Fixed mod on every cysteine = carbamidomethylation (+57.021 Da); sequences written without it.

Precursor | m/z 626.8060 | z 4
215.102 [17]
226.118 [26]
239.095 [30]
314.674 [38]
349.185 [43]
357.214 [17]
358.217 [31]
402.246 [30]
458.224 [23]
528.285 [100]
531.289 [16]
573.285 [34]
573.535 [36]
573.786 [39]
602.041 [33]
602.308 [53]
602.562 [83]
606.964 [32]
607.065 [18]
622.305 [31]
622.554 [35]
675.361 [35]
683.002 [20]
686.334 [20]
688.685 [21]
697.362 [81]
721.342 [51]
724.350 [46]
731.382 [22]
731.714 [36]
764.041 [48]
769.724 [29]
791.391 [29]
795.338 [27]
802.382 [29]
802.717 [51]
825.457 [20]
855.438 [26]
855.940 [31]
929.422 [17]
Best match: VDKDIDNEKGPEQLKS(+79.97)PEVQR
Estimated probability: 99%
Modified residues: phosphorylation on S16
Molecular formula: C102H171N30O41P
Theoretical neutral mass: 2503.1956 Da
Precursor mass error: -0.3 ppm
Matched intensity: 78%
Order not shown by the fragments: I5-D6, N7-E8, G10-L14, V19-R21
Peaks accounted for:
  215.102 b2
  314.674 y5 2+
  349.185 y6-H3PO4 2+
  357.214 internal KDI
  402.246 y3
  458.224 b4
  531.289 y4
  573.285 y19 4+
  573.535 y19 4+ 13C
  573.786 y9-H2O 2+
  602.041 y20 4+
  602.308 parent-H3PO4 4+
  602.562 parent-H3PO4 4+ 13C
  606.964 y15 3+
  622.305 parent-H2O 4+
  622.554 parent-NH3 4+
  675.361 y12-H3PO4 2+
  683.002 y17 3+
  686.334 b6
  697.362 y6-H3PO4
  721.342 y18 3+
  724.350 y12 2+
  764.041 y19 3+
  791.391 b14 2+
  795.338 y6
  802.382 y20 3+
  802.717 y20 3+ 13C
  825.457 y7-H3PO4
  855.438 b15 2+
  855.940 b15 2+ 13C
  929.422 b8

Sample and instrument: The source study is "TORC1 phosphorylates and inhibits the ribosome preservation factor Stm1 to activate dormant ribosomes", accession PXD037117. Species in the dataset: Saccharomyces cerevisiae and Homo sapiens. Conditions of this sample: extract: phosphopeptides (Fe(III)-IMAC enrichment). Tandem mass spectra were obtained on Orbitrap Fusion Lumos.